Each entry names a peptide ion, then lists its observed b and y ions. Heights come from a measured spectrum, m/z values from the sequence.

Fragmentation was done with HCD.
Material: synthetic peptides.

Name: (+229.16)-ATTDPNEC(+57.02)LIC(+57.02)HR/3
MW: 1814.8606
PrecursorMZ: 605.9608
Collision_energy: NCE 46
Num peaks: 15
175.119 33 y1
301.207 18 b1
312.178 9 y2
402.255 14 b2
472.209 19 y3
503.303 13 b3
585.293 18 y4
618.330 100 b4
698.377 11 y5
715.382 3 b5
829.425 5 b6
858.407 7 y6
958.468 2 b7
987.450 3 y7
1101.493 2 y8

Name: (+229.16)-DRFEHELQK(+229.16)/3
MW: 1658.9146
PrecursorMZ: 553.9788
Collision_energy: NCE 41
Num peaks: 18
251.153 31 b2²⁺
324.687 8 b3²⁺
345.197 24 b1
376.276 100 y1
389.208 56 b4²⁺
442.264 11 y5²⁺
457.738 42 b5²⁺
504.334 89 y2
522.259 69 b6²⁺
578.801 17 b7²⁺
617.418 70 y3
642.830 20 b8²⁺
658.370 12 y8²⁺
746.461 35 y4
777.409 26 b4
883.520 19 y5
914.468 10 b5
1043.511 18 b6

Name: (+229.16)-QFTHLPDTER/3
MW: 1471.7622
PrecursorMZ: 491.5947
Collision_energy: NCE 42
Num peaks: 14
120.081 15 immonium F
175.119 58 y1
304.162 6 y2
309.148 11 y5²⁺
358.229 77 b1
372.206 14 b4²⁺
405.209 85 y3
505.297 74 b2
520.236 21 y4
606.345 100 b3
617.289 83 y5
730.373 8 y6
743.404 9 b4
867.432 1 y7

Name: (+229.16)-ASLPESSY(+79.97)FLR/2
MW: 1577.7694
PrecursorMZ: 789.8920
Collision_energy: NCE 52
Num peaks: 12
175.119 73 y1
288.203 9 y2
301.207 80 b1
388.239 100 b2
435.271 5 y3
501.323 61 b3
678.301 1 y4
727.419 9 b5
765.333 2 y5
814.451 4 b6
852.365 3 y6
901.483 2 b7